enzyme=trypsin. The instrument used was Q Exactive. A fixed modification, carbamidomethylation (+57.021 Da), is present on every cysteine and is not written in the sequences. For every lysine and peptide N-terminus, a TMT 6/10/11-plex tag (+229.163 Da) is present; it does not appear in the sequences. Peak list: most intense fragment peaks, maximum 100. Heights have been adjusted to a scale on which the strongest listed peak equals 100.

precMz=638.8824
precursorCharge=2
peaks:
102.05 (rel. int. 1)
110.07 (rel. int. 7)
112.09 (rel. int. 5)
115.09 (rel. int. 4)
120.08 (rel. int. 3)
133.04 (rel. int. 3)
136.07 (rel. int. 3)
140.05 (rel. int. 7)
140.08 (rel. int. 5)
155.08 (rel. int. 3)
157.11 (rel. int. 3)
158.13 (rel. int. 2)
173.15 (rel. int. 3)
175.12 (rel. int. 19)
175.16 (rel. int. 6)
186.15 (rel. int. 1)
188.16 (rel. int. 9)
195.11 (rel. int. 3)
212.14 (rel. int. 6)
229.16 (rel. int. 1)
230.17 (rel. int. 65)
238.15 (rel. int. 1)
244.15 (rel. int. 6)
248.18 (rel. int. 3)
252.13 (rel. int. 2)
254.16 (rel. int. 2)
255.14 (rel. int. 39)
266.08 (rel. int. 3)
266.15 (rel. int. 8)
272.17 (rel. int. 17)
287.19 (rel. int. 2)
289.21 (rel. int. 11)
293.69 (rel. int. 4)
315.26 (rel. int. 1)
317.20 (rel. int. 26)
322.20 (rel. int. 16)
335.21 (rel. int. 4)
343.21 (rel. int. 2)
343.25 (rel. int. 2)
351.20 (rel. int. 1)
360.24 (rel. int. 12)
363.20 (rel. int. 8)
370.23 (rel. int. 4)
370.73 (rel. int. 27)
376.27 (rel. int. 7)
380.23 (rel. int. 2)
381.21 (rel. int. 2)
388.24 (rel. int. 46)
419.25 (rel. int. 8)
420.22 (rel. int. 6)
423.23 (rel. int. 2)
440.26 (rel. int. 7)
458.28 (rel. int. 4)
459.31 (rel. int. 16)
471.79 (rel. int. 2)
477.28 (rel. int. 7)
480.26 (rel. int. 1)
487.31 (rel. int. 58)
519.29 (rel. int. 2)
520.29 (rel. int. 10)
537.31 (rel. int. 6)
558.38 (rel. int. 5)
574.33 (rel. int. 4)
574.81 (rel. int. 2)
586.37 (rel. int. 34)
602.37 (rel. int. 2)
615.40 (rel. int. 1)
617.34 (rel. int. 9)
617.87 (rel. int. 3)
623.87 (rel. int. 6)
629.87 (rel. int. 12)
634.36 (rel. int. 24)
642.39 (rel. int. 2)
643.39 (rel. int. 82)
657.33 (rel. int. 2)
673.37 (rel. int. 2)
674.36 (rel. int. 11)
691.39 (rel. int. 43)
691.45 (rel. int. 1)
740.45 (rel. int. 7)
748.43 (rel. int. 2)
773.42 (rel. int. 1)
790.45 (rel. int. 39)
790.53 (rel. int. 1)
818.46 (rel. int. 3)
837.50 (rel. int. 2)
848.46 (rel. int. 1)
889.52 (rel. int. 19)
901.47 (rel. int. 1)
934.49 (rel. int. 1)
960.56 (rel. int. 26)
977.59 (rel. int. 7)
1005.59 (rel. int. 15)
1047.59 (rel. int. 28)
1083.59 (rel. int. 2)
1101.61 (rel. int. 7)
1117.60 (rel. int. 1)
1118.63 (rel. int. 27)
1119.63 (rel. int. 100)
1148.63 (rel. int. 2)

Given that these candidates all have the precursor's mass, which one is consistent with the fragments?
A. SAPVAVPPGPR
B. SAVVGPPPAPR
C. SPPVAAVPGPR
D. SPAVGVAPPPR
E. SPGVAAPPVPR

Candidate B: SAVVGPPPAPR. Count the b and y ions that match: 7 for A, 18 for B, 5 for C, 7 for D and 5 for E.

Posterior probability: 99%
Fragment assignments: 112.09 = imm. R-NH3 | 155.08 = internal GP | 157.11 = y1-H2O | 175.12 = y1 | 195.11 = internal PP | 230.17 = tag ion | 252.13 = internal GPP | 254.16 = y2-H2O | 255.14 = y2-NH3 | 266.15 = internal PPA | 272.17 = y2 | 289.21 = a1 | 317.20 = b1 | 343.21 = y3 | 351.20 = internal VGPP | 360.24 = a2 | 363.20 = internal PPPA | 370.23 = b2-H2O | 388.24 = b2 | 423.23 = y4-NH3 | 440.26 = y4 | 459.31 = a3 | 487.31 = b3 | 520.29 = y5-NH3 | 537.31 = y5 | 558.38 = a4 | 586.37 = b4 | 615.40 = a5 | 617.34 = y6-NH3 | 629.87 = parent-H2O²⁺ | 634.36 = y6 | 643.39 = b5 | 674.36 = y7-NH3 | 691.39 = y7 | 740.45 = b6 | 773.42 = y8-NH3 | 790.45 = y8 | 837.50 = b7 | 889.52 = y9 | 960.56 = y10 | 977.59 = a9 | 1005.59 = b9